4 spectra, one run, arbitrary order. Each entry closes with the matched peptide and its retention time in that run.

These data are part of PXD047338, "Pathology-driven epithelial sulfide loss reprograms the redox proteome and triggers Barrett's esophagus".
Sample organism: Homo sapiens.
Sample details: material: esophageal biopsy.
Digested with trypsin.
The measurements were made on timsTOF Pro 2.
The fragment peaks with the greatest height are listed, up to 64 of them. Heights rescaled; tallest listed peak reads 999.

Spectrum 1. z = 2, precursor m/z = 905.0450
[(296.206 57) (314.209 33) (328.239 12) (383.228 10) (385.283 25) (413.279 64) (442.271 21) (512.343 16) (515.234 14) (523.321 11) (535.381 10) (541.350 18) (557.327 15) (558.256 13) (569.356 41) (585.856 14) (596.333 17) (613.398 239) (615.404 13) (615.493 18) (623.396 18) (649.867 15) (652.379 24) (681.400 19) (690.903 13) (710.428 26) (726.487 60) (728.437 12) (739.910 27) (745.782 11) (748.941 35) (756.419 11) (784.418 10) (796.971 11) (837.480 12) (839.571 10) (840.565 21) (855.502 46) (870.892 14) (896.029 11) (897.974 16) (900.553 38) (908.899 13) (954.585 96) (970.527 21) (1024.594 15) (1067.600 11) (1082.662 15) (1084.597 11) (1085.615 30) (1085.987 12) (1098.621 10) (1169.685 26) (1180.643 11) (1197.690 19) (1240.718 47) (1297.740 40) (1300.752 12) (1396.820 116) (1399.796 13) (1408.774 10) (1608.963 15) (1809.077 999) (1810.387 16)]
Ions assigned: 613.398 is y5 | 726.487 is y6 +I | 839.571 is y7 +I | 954.585 is y8 +D | 1082.662 is y9 +Q | 1169.685 is y10 +S | 1240.718 is y11 +A | 1297.740 is y12 +G | 1396.820 is y13 +V | 1608.963 is y15 +LV | 314.209 is b3 +VTL | 413.279 is b4 +V | 512.343 is b5 +V | 569.356 is b6 +G | 855.502 is b9 +ASQ | 970.527 is b10 +D | 837.480 is b9-H2O | 385.283 is a4 | 896.029 is precursor-H2O^2 | 1809.077 is precursor
Sequences that fit:
1. VTLVVGASQDIIPQLKK 0.99
tR = 90.9 min

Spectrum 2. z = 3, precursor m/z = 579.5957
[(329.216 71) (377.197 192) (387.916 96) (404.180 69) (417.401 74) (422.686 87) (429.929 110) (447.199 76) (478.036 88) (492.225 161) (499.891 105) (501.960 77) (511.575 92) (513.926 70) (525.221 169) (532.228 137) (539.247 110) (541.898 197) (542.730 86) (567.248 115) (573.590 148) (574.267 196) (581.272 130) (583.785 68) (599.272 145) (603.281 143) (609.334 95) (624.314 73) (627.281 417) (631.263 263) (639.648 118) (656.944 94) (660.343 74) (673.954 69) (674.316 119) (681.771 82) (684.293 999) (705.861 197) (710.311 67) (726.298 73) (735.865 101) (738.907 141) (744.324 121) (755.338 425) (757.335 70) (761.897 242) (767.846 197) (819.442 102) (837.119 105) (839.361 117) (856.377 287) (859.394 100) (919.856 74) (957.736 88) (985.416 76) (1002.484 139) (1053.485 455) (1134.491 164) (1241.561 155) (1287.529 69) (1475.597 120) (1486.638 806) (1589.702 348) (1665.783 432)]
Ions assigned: 627.281 is y5 | 684.293 is y6 +G | 755.338 is y7 +A | 856.377 is y8 +T | 985.416 is y9 +E | 1486.638 is y13 | 541.898 is y14^3 +H | 1053.485 is b9 | 599.272 is b11^2 +GS | 839.361 is y8-NH3 | 573.590 is precursor-H2O^3
Sequences that fit:
1. LHDEKEETAGSYDSR 0.99
tR = 11.3 min

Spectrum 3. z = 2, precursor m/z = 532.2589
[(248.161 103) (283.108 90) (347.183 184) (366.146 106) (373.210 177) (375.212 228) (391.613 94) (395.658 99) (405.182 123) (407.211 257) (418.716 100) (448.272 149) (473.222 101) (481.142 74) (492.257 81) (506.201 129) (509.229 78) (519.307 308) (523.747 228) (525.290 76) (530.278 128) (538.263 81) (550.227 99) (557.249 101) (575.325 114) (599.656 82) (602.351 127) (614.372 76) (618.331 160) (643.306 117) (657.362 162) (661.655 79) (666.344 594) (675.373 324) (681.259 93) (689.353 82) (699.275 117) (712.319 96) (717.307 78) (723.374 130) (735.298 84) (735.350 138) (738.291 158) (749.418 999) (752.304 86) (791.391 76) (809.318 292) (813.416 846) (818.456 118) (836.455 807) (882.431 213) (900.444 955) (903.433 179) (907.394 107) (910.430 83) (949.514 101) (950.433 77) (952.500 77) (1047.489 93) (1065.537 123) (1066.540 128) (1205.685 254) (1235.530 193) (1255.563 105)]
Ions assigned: 248.161 is y2 +TK | 448.272 is y4 +TV | 519.307 is y5 +A | 666.344 is y6 +M(+15.99) | 813.416 is y7 +F | 407.211 is y7^2 | 900.444 is y8 +S | 602.351 is y6-CH4SO | 749.418 is y7-CH4SO | 375.212 is y7-CH4SO^2 | 882.431 is y8-H2O | 699.275 is b6-H2O | 523.747 is precursor-NH3^2 | 366.146 is int FM(+15.99)A
Sequences that fit:
1. YSFM(+15.99)ATVTK 0.99
tR = 42.0 min

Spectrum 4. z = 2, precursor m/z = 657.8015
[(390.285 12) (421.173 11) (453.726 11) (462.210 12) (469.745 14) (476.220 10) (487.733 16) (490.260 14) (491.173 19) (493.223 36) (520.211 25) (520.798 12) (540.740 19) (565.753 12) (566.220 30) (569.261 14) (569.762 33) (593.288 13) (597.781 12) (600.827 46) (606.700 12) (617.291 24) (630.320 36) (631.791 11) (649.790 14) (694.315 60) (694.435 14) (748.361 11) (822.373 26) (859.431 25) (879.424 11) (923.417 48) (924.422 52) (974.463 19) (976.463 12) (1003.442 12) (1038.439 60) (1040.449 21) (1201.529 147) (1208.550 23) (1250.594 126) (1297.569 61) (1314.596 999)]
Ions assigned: 566.220 is y4 | 694.315 is y5 +K | 822.373 is y6 +Q | 923.417 is y7 +T | 462.210 is y7^2 | 1038.439 is y8 +D | 1201.529 is y9 +Y | 493.223 is b4 | 630.320 is y5-CH4SO | 1314.596 is precursor | 924.422 is y7 13C
Sequences that fit:
1. IYDTQKEM(+15.99)DR 0.99
tR = 8.5 min